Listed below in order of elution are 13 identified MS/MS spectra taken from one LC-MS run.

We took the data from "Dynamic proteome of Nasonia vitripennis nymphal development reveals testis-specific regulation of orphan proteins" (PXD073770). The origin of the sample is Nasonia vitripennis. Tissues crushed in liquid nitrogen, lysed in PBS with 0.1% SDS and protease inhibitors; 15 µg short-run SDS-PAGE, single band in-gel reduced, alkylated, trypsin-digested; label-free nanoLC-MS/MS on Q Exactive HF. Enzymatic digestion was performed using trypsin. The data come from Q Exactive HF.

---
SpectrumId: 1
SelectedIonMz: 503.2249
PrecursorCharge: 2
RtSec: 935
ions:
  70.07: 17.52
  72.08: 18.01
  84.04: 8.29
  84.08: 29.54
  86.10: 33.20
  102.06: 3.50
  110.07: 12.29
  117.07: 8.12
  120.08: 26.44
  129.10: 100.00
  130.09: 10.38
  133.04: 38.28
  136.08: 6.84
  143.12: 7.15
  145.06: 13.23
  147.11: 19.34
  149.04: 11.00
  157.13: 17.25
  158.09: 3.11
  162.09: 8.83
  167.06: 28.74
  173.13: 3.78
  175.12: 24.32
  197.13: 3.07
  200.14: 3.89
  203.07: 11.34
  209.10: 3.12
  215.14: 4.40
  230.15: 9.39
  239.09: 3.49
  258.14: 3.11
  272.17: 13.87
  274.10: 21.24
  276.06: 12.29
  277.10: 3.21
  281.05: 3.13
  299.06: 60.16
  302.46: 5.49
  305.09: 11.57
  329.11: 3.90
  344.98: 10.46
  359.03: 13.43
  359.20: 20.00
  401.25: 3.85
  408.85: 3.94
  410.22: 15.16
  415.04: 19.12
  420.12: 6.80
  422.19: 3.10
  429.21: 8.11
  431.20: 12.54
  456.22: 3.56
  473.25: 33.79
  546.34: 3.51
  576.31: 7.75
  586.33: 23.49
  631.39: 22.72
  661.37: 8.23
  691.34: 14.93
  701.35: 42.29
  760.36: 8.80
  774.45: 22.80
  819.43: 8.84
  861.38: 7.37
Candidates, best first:
- SGC(+57.02)DLNSPR 0.99
Peak assignments:
ion	m/z
imm. P	70.07
imm. L/I	86.10
a(2)+	117.07
imm. C(cam)	133.04
b(2)+	145.06
y(1)-NH3+	158.09
y(1)+	175.12
y(2)+	272.17
a(3)+	277.10
b(3)+	305.09
y(3)+	359.20
b(4)+	420.12
y(7)-H2O++	422.19
y(7)++	431.20
y(4)-NH3+	456.22
y(4)+	473.25
y(5)+	586.33
y(6)+	701.35
y(7)+	861.38

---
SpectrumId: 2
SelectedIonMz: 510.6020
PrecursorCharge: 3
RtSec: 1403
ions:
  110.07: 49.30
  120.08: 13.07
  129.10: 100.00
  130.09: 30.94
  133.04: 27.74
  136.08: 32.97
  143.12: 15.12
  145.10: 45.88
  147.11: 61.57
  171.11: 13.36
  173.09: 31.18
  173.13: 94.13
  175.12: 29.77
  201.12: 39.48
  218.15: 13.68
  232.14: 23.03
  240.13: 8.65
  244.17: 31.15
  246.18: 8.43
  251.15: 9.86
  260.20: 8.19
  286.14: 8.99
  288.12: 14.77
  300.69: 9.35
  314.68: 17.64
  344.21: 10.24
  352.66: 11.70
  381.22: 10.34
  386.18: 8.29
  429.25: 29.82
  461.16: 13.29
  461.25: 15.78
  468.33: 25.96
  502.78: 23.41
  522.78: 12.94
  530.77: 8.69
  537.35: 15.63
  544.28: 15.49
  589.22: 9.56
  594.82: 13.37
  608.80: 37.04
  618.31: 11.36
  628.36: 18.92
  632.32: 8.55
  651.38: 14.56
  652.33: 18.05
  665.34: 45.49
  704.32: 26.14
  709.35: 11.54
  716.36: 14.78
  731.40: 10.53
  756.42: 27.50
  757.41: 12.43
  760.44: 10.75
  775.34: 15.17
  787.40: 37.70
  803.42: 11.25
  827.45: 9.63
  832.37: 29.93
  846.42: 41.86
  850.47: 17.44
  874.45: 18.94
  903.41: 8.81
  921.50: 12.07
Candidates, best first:
- TVIGDEKAQENAVR 0.90
Peak assignments:
ion	m/z
a(2)+	173.13
y(1)+	175.12
b(2)+	201.12
int. IGD	286.14
y(9)++	522.78
y(11)++	608.80
y(12)++	665.34
y(6)+	716.36
y(7)+	787.40

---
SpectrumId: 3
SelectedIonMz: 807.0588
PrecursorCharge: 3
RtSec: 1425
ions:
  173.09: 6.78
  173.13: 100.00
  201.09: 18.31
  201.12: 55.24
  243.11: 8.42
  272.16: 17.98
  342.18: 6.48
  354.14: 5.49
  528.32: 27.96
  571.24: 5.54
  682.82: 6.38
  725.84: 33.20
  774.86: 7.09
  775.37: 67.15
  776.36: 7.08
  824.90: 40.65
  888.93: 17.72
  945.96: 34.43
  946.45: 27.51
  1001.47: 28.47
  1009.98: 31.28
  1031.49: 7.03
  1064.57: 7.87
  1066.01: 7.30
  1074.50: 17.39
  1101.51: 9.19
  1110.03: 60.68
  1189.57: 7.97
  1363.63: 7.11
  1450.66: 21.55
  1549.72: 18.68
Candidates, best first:
- SIAEQNQVVSSSGTNC(+57.02)QTPQRK 0.99
Peak assignments:
ion	m/z
int. AE-CO	173.09
a(2)+	173.13
int. AE	201.09
b(2)+	201.12
int. QN	243.11
b(3)+	272.16
int. NQV	342.18
y(4)+	528.32
y(13)++	725.84
y(14)++	775.37
y(15)++	824.90
y(16)++	888.93
y(17)++	945.96
y(18)-NH3++	1001.47
y(18)++	1009.98
y(8)+	1031.49
y(19)++	1074.50
y(20)-NH3++	1101.51
y(20)++	1110.03
y(10)+	1189.57
y(12)+	1363.63
y(13)+	1450.66
y(14)+	1549.72

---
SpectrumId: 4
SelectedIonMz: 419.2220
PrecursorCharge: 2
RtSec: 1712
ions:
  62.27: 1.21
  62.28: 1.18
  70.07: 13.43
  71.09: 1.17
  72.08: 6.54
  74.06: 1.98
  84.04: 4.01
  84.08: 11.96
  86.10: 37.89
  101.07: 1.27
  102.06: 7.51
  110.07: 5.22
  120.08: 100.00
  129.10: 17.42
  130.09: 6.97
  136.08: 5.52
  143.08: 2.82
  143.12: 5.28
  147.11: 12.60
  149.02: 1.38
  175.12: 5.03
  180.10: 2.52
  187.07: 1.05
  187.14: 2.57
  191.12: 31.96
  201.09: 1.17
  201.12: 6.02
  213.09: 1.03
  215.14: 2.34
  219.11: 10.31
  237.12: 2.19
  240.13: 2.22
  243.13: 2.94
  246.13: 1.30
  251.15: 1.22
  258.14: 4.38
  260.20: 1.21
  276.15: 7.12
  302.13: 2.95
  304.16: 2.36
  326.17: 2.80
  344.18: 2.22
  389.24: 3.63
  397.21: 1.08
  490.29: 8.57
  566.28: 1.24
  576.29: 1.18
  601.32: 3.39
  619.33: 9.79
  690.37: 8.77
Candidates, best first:
- FAETLEK 0.99
Peak assignments:
ion	m/z
imm. T	74.06
imm. E-H2O	84.04
imm. K-NH3	84.08
imm. L/I	86.10
imm. E	102.06
imm. F	120.08
y(1)-H2O+	129.10
y(1)-NH3+	130.09
y(1)+	147.11
int. TL-CO	187.14
a(2)+	191.12
int. AE	201.09
int. TL	215.14
b(2)+	219.11
int. LE	243.13
y(2)-H2O+	258.14
y(2)+	276.15
int. AET	302.13
int. ETL-H2O	326.17
int. ETL	344.18
y(3)+	389.24
y(4)+	490.29
y(5)-H2O+	601.32
y(5)+	619.33
y(6)+	690.37

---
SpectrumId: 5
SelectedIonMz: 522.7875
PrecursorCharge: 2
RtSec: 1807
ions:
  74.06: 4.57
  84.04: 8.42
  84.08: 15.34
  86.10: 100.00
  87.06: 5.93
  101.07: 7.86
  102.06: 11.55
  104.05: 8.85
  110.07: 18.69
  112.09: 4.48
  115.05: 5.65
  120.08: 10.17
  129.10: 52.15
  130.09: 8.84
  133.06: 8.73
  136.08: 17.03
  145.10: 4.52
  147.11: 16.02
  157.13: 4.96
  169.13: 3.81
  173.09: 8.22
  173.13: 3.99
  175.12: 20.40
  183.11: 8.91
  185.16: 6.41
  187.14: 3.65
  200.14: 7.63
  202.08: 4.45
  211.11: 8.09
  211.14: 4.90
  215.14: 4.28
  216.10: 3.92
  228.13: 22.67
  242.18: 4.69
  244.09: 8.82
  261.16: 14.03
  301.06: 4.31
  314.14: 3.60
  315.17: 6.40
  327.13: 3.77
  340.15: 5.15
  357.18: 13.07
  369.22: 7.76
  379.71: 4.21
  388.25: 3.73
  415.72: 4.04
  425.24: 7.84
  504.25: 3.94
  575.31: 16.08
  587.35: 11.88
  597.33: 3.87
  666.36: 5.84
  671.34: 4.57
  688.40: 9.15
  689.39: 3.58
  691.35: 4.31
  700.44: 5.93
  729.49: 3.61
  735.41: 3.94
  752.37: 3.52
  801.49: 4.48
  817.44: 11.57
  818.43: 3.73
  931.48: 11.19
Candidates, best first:
- INELSNIKN 0.99
Peak assignments:
ion	m/z
imm. E-H2O	84.04
imm. K-NH3	84.08
imm. L/I	86.10
imm. N	87.06
imm. E	102.06
y(1)-H2O+	115.05
y(1)+	133.06
a(2)+	200.14
b(2)-NH3+	211.11
b(2)+	228.13
y(2)+	261.16
int. LSN	315.17
b(3)-NH3+	340.15
b(3)+	357.18
y(5)+	575.31
b(6)+	671.34
y(6)+	688.40
y(7)+	817.44
y(8)+	931.48

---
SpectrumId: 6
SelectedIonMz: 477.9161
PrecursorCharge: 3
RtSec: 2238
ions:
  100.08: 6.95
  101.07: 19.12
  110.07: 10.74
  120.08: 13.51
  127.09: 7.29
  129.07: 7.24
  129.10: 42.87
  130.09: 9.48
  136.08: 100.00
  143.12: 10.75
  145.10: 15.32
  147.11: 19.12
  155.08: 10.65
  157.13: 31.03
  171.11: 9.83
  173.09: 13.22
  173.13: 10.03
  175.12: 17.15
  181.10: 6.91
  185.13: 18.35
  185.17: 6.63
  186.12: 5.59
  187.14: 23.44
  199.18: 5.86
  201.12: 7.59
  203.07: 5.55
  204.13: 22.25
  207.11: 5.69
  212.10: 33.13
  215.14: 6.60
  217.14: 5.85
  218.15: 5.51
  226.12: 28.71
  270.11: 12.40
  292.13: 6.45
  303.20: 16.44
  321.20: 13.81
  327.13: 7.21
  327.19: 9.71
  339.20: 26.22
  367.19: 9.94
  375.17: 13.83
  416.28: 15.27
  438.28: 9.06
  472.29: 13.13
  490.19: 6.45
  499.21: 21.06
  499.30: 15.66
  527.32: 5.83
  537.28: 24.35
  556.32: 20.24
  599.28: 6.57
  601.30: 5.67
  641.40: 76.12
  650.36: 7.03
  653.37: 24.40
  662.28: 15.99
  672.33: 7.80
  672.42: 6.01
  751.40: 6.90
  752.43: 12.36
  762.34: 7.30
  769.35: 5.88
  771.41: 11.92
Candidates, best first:
- ATDPNYQPQIVGK isolated at M+1 0.90
Peak assignments:
ion	m/z
imm. Q	101.07
y(1)-H2O+	129.10
y(1)-NH3+	130.09
imm. Y	136.08
a(2)+	145.10
y(1)+	147.11
b(2)-H2O+	155.08
b(2)+	173.09
y(2)-H2O+	186.12
y(2)+	204.13
b(3)-H2O+	270.11
y(3)+	303.20
y(6)++	321.20
int. DPN	327.13
int. PQI	339.20
int. PNY	375.17
y(4)+	416.28
int. DPNY	490.19
b(5)+	499.21
y(5)-NH3+	527.32
y(6)+	641.40
b(6)+	662.28
y(7)-NH3+	752.43

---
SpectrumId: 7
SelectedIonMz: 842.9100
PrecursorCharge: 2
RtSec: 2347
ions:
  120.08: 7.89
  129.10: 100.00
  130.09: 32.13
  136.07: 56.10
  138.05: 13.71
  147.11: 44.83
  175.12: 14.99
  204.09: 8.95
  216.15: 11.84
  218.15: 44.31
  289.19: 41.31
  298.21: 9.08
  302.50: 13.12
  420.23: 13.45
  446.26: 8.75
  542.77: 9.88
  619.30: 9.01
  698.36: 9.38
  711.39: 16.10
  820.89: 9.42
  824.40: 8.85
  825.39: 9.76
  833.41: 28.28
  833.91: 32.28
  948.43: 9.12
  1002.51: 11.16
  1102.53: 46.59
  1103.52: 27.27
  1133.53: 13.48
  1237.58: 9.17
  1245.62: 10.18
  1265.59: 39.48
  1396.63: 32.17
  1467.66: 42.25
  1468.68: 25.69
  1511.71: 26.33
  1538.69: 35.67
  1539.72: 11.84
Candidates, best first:
- AQALRDASTMGYMAAK 0.90
Peak assignments:
ion	m/z
y(1)-H2O+	129.10
y(1)-NH3+	130.09
imm. Y	136.07
y(1)+	147.11
y(2)+	218.15
y(3)+	289.19
y(4)+	420.23
p-H2O++	833.91
b(11)+	1102.53
b(12)+	1265.59
b(13)+	1396.63
b(14)+	1467.66
y(14)-NH3+	1468.68
b(15)+	1538.69

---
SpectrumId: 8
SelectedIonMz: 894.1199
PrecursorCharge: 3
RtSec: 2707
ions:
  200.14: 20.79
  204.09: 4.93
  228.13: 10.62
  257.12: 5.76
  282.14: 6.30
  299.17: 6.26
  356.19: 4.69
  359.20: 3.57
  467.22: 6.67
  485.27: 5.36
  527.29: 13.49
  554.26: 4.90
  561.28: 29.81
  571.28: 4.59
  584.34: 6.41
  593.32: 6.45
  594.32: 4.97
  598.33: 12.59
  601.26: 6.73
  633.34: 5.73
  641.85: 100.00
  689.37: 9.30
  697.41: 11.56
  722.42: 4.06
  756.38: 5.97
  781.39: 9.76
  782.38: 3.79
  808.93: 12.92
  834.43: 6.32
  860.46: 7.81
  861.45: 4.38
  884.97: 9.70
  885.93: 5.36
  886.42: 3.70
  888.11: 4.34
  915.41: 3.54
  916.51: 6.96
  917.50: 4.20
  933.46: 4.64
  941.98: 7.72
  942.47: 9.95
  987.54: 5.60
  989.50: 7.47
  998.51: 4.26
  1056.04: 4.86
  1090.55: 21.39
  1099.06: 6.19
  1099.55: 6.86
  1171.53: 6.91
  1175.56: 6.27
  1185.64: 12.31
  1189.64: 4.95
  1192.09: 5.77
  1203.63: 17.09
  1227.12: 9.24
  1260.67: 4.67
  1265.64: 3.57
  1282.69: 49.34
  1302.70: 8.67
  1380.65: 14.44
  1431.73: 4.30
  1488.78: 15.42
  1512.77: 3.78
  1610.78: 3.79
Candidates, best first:
- QVAGQSNINTGVNDPPTANIKPMSAR 0.99
Peak assignments:
ion	m/z
a(2)+	200.14
b(2)+	228.13
int. AGQ	257.12
b(3)-NH3+	282.14
b(3)+	299.17
b(4)+	356.19
b(5)-NH3+	467.22
y(9)-H2O++	485.27
b(6)-NH3+	554.26
y(5)+	561.28
b(6)+	571.28
y(11)++	593.32
y(12)-NH3++	633.34
y(12)++	641.85
y(6)+	689.37
y(14)++	756.38
b(8)-NH3+	781.39
y(16)++	834.43
y(17)++	884.97
p-H2O+++	888.11
y(8)+	916.51
y(18)-NH3++	933.46
y(18)++	941.98
y(9)+	987.54
y(19)-H2O++	989.50
y(19)++	998.51
y(21)-NH3++	1090.55
y(21)++	1099.06
y(11)+	1185.64
y(24)++	1227.12
b(13)-H2O+	1265.64
y(12)+	1282.69
b(14)-H2O+	1380.65

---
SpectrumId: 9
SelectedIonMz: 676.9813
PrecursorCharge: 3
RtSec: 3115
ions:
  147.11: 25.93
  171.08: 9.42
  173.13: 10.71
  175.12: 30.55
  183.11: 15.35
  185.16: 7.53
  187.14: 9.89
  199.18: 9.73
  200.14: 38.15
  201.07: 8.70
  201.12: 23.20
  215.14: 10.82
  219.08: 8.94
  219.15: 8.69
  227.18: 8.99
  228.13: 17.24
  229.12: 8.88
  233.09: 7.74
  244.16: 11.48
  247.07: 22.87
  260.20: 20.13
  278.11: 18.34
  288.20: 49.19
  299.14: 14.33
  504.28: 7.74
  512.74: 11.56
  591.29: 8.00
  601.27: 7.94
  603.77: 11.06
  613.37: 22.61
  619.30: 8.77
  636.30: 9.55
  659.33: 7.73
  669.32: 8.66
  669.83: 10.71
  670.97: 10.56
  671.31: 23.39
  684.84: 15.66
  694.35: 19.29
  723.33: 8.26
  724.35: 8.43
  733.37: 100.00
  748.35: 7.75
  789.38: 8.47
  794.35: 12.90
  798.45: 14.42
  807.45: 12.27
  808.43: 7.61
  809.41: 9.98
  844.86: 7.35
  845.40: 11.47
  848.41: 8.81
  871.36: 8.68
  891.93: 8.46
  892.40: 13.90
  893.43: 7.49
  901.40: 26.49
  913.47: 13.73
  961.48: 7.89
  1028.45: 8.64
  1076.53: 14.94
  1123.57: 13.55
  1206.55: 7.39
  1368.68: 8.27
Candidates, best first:
- MDSTEPPYSEARFEEIK 0.90
Peak assignments:
ion	m/z
y(1)+	147.11
a(2)+	219.08
b(2)+	247.07
y(2)+	260.20
p-H2O+++	670.97
p-NH3+++	671.31
y(11)++	684.84
y(12)-H2O++	724.35
y(12)++	733.37
y(13)-NH3++	789.38
y(14)++	848.41
y(15)++	891.93
y(11)+	1368.68

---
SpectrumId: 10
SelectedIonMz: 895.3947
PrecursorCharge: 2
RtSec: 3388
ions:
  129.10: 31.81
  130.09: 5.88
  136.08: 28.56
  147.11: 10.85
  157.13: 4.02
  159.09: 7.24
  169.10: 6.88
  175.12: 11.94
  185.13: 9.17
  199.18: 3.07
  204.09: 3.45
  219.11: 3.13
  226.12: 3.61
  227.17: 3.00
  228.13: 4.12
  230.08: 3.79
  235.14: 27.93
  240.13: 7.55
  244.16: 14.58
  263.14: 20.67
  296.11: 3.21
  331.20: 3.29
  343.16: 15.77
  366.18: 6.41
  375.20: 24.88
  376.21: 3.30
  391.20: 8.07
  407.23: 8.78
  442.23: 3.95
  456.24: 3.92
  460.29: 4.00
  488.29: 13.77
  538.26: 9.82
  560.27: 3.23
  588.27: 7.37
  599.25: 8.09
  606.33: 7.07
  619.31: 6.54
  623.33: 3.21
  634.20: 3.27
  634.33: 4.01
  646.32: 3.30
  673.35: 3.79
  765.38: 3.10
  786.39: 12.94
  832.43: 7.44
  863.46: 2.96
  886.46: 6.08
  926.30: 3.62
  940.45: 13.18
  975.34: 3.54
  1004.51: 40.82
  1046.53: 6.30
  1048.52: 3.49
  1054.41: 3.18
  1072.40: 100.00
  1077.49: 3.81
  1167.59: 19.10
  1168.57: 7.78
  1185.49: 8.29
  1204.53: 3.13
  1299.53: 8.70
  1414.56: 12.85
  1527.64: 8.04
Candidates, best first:
- VYLDNLPSC(+57.02)EC(+57.02)YEK 0.99
Peak assignments:
ion	m/z
y(1)-H2O+	129.10
y(1)-NH3+	130.09
imm. Y	136.08
y(1)+	147.11
a(2)+	235.14
b(2)+	263.14
int. LDN	343.16
int. LDNL	456.24
b(5)-NH3+	588.27
y(4)+	599.25
int. PSC(+57.02)EC(+57.02)	634.20
y(7)+	975.34
y(8)+	1072.40
y(9)+	1185.49
y(10)+	1299.53
y(11)+	1414.56
y(12)+	1527.64

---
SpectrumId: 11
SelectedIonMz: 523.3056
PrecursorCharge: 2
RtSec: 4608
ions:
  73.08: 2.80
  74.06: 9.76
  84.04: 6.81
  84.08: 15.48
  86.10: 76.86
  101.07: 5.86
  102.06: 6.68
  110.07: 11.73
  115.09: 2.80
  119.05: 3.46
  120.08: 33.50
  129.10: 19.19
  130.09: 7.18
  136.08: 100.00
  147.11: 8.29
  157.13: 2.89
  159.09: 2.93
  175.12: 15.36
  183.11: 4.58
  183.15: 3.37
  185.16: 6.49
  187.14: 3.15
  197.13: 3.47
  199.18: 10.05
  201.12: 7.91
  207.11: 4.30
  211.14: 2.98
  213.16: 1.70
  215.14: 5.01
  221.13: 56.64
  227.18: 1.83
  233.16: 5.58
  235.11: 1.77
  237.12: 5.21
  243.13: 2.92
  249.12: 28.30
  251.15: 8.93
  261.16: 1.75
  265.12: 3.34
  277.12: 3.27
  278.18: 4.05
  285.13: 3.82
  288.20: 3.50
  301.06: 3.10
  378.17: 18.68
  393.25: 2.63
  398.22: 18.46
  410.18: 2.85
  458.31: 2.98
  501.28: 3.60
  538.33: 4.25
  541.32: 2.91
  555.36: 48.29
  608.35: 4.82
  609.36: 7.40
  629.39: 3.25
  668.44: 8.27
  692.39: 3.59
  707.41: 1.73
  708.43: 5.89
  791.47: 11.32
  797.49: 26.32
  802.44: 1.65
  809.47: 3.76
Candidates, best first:
- TFEIPGIIR 0.99
Peak assignments:
ion	m/z
a(1)+	74.06
imm. E-H2O	84.04
imm. L/I	86.10
imm. E	102.06
imm. F	120.08
y(1)+	175.12
int. IP-CO	183.15
int. II-CO	199.18
int. IP	211.14
int. EI-CO	215.14
a(2)+	221.13
int. II	227.18
int. EI	243.13
b(2)+	249.12
int. FE	277.12
y(5)++	278.18
y(2)+	288.20
b(3)+	378.17
y(4)+	458.31
y(5)-NH3+	538.33
y(5)+	555.36
y(6)+	668.44
y(7)+	797.49

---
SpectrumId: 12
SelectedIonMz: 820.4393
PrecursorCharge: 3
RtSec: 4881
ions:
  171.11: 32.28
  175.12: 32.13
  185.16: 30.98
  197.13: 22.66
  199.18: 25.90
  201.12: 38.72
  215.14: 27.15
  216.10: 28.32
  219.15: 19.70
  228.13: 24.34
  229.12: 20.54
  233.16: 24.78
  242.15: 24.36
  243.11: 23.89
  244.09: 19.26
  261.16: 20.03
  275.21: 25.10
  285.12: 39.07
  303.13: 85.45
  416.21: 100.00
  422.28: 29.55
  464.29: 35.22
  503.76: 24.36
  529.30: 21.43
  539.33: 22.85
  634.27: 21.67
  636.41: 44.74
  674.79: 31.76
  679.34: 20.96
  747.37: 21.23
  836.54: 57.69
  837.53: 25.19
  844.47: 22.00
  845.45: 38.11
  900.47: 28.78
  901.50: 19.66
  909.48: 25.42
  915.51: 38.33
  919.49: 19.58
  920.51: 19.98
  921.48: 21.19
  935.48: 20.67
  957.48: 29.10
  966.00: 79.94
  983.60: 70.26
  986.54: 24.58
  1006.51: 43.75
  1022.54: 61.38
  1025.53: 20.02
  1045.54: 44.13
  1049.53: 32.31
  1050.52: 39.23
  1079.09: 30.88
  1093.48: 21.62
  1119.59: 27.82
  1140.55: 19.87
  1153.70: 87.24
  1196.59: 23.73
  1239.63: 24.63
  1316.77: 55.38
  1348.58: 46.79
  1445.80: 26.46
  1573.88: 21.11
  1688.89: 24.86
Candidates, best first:
- SSQLINQDQEYGLFTVTLFKK 0.90
Peak assignments:
ion	m/z
int. GL	171.11
int. TL-H2O	197.13
int. TV	201.12
int. TL	215.14
int. SQ	216.10
int. IN	228.13
int. LF-CO	233.16
int. QL	242.15
int. NQ	243.11
int. QD	244.09
int. LF	261.16
y(2)+	275.21
b(3)-H2O+	285.12
b(3)+	303.13
b(4)+	416.21
y(3)+	422.28
b(5)+	529.30
y(5)+	636.41
y(7)+	836.54
y(15)-NH3++	900.47
y(16)-NH3++	957.48
y(16)++	966.00
y(8)+	983.60
y(17)++	1022.54
y(18)++	1079.09
y(10)+	1153.70
y(11)+	1316.77
y(12)+	1445.80
y(13)+	1573.88
y(14)+	1688.89

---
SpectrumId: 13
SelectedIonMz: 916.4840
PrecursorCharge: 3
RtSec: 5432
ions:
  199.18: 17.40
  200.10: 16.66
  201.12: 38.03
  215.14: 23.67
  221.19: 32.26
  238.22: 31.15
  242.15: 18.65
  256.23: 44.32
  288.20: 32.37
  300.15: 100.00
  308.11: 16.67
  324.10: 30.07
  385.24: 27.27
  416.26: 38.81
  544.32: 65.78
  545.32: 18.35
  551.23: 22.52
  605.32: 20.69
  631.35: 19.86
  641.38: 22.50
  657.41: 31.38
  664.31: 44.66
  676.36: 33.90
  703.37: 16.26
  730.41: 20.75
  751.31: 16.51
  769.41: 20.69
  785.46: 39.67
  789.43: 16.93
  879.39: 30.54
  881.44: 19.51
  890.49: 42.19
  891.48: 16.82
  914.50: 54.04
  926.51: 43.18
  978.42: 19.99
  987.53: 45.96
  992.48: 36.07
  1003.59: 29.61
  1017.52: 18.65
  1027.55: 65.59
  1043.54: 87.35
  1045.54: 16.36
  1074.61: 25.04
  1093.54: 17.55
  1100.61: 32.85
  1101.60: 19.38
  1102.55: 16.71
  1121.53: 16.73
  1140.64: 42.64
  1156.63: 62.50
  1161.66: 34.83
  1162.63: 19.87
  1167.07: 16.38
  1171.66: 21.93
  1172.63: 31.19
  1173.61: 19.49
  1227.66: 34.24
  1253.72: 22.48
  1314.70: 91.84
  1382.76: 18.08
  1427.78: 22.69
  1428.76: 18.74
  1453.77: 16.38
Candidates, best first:
- MFEEDVVQPLLVSVSAITLATETVR 0.90
Peak assignments:
ion	m/z
y(5)+	605.32
y(6)+	676.36
y(7)+	789.43
y(8)+	890.49
b(8)+	978.42
y(9)+	1003.59
y(10)+	1074.61
y(11)+	1161.66
Apparently also in the isolation window: YC(+57.02)VQLSQIQAQISALEEQLQQIR (3+, m/z 916.14): y(2)+ 288.20, b(2)+ 324.10, y(3)+ 416.26, y(4)+ 544.32, b(4)+ 551.23, b(5)+ 664.31, y(6)+ 785.46, y(7)+ 914.50, b(8)+ 992.48, y(8)+ 1043.54, y(9)+ 1156.63, y(10)+ 1227.66, y(11)+ 1314.70, y(12)+ 1427.78